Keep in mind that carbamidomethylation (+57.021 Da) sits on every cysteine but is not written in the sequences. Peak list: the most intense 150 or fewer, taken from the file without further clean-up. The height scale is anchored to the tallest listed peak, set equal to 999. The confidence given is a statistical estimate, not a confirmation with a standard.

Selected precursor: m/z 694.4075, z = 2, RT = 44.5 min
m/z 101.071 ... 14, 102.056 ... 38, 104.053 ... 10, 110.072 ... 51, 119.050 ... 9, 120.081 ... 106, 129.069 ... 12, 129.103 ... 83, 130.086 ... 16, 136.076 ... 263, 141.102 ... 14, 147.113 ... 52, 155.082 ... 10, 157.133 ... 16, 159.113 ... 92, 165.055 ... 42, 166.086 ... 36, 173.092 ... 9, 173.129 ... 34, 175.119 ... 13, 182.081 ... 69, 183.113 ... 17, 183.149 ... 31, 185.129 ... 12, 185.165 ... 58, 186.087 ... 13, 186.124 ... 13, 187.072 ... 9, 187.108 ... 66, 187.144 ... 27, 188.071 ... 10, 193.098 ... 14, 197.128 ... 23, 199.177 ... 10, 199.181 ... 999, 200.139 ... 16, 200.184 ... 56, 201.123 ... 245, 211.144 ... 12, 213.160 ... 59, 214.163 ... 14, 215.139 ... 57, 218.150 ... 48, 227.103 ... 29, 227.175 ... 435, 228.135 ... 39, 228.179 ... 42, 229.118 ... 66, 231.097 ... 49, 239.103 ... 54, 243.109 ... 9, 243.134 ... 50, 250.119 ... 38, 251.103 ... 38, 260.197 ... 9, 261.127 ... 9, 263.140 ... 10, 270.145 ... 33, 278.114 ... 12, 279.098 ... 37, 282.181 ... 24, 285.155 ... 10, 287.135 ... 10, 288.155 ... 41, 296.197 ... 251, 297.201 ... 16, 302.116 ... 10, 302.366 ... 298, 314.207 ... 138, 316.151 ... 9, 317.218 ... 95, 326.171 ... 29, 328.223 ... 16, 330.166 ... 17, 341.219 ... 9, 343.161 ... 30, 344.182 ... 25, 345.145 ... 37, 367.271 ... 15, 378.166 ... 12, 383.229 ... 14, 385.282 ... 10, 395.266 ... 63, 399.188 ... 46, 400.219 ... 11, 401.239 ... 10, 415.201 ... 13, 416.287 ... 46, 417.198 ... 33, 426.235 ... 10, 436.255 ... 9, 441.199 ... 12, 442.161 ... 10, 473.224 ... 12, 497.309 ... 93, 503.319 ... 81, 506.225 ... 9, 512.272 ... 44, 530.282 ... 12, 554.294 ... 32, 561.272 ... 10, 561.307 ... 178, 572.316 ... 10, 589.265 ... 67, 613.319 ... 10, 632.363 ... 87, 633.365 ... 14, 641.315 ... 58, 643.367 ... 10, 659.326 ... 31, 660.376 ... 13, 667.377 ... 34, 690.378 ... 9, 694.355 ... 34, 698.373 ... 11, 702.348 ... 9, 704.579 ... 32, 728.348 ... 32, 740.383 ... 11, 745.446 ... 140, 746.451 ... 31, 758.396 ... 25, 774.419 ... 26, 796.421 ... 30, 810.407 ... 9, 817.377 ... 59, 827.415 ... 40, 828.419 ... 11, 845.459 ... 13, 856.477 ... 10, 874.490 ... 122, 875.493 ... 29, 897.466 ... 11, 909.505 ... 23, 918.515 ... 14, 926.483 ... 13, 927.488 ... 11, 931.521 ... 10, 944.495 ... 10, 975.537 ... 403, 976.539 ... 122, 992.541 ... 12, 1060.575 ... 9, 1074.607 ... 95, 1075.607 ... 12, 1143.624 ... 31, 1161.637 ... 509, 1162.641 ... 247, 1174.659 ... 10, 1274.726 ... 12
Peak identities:
  147.113 y1 +K
  218.150 y2 +A
  317.218 y3 +V
  416.287 y4 +V
  503.319 y5 +S
  632.363 y6 +E
  745.446 y7 +I
  874.490 y8 +E
  975.537 y9 +T
  1074.607 y10 +V
  1161.637 y11 +S
  1274.726 y12 +I
  227.175 b2 +II
  314.207 b3 +S
  643.367 b6 +VTE
  129.103 y1-H2O
  130.086 y1-NH3
  200.139 y2-H2O
  201.123 y2-NH3
  856.477 y8-H2O
  1143.624 y11-H2O
  572.316 y11-H2O^2
  296.197 b3-H2O
  395.266 b4-H2O
  199.181 a2
  159.113 SV-CO internal
  187.108 SV internal
  215.139 EI-CO internal
  231.097 TE internal
  243.134 EI internal
  270.145 SVT-H2O internal
  288.155 SVT internal
  316.151 ESV internal
  326.171 TEI-H2O internal
  330.166 VTE internal
  344.182 TEI internal
  401.239 ISVT internal
  417.198 SVTE internal
  473.224 TEIE internal
  102.056 imm E
  200.184 a2 13C
  228.179 b2 13C
  297.201 b3-H2O 13C
  633.365 y6 13C
  746.451 y7 13C
  875.493 y8 13C
  976.539 y9 13C
  1075.607 y10 13C
  1162.641 y11 13C
Candidates, best first:
1. IISVTEIESVVAK, probability 99%
Modified residues: none
Explained intensity: 63%
Backbone bonds with an ion: 12 of 12
Species: Legionella pneumophila

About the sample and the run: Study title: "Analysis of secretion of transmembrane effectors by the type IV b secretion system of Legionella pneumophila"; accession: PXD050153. Sample organism: Legionella pneumophila. The protease used was trypsin. The fragmentation method was HCD, and the measurements were made on Q Exactive.